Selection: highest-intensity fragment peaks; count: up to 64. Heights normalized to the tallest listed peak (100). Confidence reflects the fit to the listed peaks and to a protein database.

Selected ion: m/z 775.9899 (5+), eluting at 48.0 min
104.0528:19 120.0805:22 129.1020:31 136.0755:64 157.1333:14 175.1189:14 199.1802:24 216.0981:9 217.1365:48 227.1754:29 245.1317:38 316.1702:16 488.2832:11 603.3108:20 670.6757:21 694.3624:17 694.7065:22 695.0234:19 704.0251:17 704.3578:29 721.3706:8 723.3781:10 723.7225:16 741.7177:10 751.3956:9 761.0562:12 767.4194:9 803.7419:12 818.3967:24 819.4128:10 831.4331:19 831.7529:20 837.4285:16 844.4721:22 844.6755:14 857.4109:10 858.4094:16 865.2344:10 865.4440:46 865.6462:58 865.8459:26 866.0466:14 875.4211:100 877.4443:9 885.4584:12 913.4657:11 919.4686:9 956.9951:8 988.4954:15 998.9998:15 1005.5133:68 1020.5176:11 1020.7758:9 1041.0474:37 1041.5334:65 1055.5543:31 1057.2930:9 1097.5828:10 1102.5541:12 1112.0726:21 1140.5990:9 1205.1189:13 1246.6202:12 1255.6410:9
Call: FVKEYRDSTYLKTAMYLLGETYTNLGNTDEAIR [probable]
Modified residues: none; Chemical formula: C173H267N43O56S; Precursor mass error: +1.1 ppm; Share of listed intensity explained: 38%; Bond coverage: 14 of 32; From protein: Tetratricopeptide TPR_2 repeat protein (Amuc_0544, B2UP12); Protein's organism: Akkermansia muciniphila
Interpreted peaks:
- y(1), 175.1189
- y(4), 488.2832
- y(5), 603.3108
- y(6), 704.3578
- y(7), 818.3967
- y(8), 875.4211
- y(9), 988.4954
- y(10), 1102.5541
- b(16)²⁺, 998.9998
- b(17)²⁺, 1055.5543
- b(17)³⁺, 704.0251
- b(18)²⁺, 1112.0726
- b(18)³⁺, 741.7177
- b(19)²⁺, 1140.5990
- b(20)²⁺, 1205.1189
- b(20)³⁺, 803.7419
- b(21)²⁺, 1255.6410
- b(21)³⁺, 837.4285
- y(8)-H2O, 857.4109
- y(8)-NH3, 858.4094
- b(21)-H2O²⁺, 1246.6202
- M immonium, 104.0528
- F immonium, 120.0805
- Y immonium, 136.0755

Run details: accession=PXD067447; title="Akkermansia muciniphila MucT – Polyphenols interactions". Species sampled: Akkermansia muciniphila ATCC BAA-835. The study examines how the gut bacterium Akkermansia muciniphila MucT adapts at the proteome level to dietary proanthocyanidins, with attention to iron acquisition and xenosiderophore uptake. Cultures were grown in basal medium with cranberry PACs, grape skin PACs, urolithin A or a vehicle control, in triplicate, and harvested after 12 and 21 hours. The sample: strain: MucT (ATCC BAA-835); material: cells; medium: basal medium; treatment: vehicle control; time: 21 h. Protein cleavage by trypsin. Mass spectrometer Orbitrap Exploris 480, fragmentation HCD.